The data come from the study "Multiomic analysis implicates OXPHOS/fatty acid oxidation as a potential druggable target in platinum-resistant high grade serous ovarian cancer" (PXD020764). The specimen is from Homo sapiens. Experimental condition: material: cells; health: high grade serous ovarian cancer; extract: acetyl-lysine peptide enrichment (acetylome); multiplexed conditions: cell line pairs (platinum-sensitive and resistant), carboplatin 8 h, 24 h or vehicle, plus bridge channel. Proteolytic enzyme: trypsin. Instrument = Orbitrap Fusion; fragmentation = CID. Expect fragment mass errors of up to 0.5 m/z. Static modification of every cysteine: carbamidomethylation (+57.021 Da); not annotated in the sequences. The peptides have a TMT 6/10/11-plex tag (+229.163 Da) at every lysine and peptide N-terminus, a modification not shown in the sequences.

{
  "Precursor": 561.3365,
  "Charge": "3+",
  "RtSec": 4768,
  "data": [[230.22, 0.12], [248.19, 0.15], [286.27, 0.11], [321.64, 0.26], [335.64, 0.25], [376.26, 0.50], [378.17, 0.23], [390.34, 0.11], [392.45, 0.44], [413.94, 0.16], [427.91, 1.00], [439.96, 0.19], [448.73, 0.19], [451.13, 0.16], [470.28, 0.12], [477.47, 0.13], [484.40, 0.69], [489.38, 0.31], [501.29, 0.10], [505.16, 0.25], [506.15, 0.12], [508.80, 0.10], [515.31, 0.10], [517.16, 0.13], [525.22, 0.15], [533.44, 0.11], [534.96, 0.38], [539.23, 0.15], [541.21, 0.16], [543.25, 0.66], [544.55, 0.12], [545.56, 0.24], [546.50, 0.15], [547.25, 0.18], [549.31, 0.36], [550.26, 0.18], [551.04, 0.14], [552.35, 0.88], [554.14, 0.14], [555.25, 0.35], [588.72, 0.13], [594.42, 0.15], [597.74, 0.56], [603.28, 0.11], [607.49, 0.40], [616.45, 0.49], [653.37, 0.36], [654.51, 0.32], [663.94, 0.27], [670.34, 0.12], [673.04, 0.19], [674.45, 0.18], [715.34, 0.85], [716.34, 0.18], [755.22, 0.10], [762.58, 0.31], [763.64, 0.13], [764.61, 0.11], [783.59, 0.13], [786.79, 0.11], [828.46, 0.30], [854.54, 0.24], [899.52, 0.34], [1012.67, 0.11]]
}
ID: RNAVLAIYTIYR (prob. 99%)
Theoretical neutral mass: 1680.9878 Da
Explained intensity: 50%
Bond coverage: 8 of 11
Taxon: Homo sapiens
Stretches of unproven order: R1-A3, Y11-R12
Assignments: 286.27 -> b3++, 392.45 -> b5++, 427.91 -> b6++, 451.13 -> y3, 484.40 -> b7++, 543.25 -> a3, 552.35 -> y4, 555.25 -> precursor-H2O+++, 607.49 -> b9-H2O++, 616.45 -> b9++, 653.37 -> b4-NH3, 663.94 -> b10-H2O++, 670.34 -> b4, 673.04 -> b10++, 715.34 -> y5, 716.34 -> y5 13C, 783.59 -> b5, 828.46 -> y6, 854.54 -> b6, 899.52 -> y7, 1012.67 -> y8